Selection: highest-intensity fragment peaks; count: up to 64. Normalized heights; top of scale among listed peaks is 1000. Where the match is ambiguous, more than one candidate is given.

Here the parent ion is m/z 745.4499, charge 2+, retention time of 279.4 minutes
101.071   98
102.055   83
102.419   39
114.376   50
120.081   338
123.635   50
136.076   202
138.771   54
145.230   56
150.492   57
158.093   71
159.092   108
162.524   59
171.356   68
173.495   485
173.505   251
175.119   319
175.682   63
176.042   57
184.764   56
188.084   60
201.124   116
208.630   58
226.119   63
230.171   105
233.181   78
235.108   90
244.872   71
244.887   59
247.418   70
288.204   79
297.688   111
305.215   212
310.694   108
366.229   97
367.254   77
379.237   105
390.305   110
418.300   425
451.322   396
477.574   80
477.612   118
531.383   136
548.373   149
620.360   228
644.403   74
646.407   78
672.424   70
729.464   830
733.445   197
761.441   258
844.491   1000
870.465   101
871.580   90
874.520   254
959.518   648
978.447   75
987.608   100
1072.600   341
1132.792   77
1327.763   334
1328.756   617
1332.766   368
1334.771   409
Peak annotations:
175.119 y_1 +R
288.204 y_2 +L
729.464 y_6
844.491 y_7 +D
959.518 y_8 +N(+0.98)
1072.600 y_9 +I
418.300 b_1 +(+304.21)-I
531.383 b_2 +I
646.407 b_3 +N(+0.98)
761.441 b_4 +D
874.520 b_5 +L
987.608 b_6 +L
158.093 y_1-NH3
390.305 a_1
733.445 a_4
101.071 imm Q
305.215 tag ion
Call: (+304.21)-IIN(+0.98)DLLQSLR - 99%
Molecular formula: C60[13C]7H117N15[15N]2O20 | Theoretical neutral mass: 1488.8836 Da | Matched intensity: 44% | Bonds covered: 8 of 9 | Protein: Far upstream element-binding protein 2 (Khsrp, Q3U0V1) | Protein positions: 386-395 | Taxon: Mus musculus | Precursor neutral mass: 1488.885 Da | Order not shown by the fragments: Q7-S8

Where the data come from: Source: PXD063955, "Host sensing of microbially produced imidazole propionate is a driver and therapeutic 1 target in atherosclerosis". The biological source of the sample is Mus musculus. Proteolytic enzyme: trypsin. Instrument = Orbitrap Fusion; fragmentation = HCD.